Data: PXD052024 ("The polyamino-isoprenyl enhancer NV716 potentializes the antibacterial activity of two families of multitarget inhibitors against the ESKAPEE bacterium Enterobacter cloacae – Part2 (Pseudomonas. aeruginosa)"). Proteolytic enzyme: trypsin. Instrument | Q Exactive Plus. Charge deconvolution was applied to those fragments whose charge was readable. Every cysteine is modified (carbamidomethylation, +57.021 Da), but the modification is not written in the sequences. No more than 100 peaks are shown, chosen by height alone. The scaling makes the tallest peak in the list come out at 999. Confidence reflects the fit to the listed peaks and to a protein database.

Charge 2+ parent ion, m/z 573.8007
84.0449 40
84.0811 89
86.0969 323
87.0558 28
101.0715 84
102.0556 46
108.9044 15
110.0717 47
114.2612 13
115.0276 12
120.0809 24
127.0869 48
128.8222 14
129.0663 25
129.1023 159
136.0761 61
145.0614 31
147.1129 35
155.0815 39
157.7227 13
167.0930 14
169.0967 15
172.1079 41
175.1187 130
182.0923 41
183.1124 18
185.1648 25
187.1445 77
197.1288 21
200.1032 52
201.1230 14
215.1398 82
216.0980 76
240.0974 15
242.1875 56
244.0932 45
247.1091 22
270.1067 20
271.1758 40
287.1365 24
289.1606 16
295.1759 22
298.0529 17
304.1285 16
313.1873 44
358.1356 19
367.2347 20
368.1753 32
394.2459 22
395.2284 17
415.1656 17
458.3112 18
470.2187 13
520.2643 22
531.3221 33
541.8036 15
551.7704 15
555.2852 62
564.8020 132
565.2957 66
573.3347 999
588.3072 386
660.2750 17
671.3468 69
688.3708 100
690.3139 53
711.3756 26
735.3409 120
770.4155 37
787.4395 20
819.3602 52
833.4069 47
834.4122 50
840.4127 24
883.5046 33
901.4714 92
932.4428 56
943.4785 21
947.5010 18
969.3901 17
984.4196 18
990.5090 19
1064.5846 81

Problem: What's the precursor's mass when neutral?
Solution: 1145.587 Da, from (m/z − 1.00728) × 2.

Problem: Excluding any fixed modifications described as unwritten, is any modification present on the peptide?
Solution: Yes. Present: oxidation on M5.

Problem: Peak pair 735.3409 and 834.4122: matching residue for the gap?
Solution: Gap of 99.0713 observed, consistent with residue mass 99.0684 for valine (V).

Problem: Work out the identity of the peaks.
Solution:
175.1187	y1 +R
588.3072	y5
735.3409	y6 +M[Oxidation]
368.1753	y6²⁺
834.4122	y7 +V
947.5010	y8 +L
200.1032	b2 +QA
313.1873	b3 +L
671.3468	y6-CH4SO
770.4155	y7-CH4SO
182.0923	b2-H2O
295.1759	b3-H2O
394.2459	b4-H2O
395.2284	b4-NH3
101.0715	a1
172.1079	a2
541.8036	prec-CH4SO²⁺
564.8020	prec-H2O²⁺
565.2957	prec-NH3²⁺
247.1091	internal-VM[Oxidation]
84.0449	Q-NH3 immonium
86.0969	L/I immonium

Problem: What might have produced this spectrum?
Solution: QALVM[Oxidation]PSTQR (0.99)

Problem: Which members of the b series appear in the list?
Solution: b2 and b3.